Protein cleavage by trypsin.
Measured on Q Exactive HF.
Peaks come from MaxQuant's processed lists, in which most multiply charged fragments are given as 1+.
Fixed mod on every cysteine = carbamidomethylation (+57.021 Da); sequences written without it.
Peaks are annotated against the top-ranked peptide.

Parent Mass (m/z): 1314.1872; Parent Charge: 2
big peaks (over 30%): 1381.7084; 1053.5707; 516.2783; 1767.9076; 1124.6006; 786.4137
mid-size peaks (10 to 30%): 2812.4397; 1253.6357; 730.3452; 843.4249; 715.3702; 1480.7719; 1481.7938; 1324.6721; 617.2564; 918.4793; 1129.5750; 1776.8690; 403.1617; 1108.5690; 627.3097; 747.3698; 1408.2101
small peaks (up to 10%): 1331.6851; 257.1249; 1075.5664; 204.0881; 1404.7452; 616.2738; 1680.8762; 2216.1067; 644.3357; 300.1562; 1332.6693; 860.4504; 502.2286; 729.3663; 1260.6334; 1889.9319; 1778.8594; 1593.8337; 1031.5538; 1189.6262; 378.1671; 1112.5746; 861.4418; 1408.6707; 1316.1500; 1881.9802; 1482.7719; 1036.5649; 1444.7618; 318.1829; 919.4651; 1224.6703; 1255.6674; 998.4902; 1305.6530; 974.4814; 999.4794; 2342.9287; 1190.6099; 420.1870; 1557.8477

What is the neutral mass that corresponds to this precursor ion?
Neutral mass: 2626.360 Da; formula: (m/z − 1.00728) × 2.

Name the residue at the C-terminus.
That is lysine (K).

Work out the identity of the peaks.
mz,ion
257.1249,b2
318.1829,y4
378.1671,int(YVD)
403.1617,b3-NH3
420.1870,b3
502.2286,b4-NH3
516.2783,y6
616.2738,b5-H2O
617.2564,b5-NH3
627.3097,y7-NH3
644.3357,y7
715.3702,y8
729.3663,b6-H2O
730.3452,b6-NH3
747.3698,b6
786.4137,y9
843.4249,b7-NH3
860.4504,b7
1053.5707,y12
1124.6006,y13
1129.5750,b10-H2O
1253.6357,y14
1305.6530,precursor-NH3(2+)
1324.6721,y15
1381.7084,y16
1480.7719,y17
1593.8337,y18
1680.8762,y19
1767.9076,y20

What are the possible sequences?
QQYVDLISSLVGAEAPAVAAQPTGGGK, confident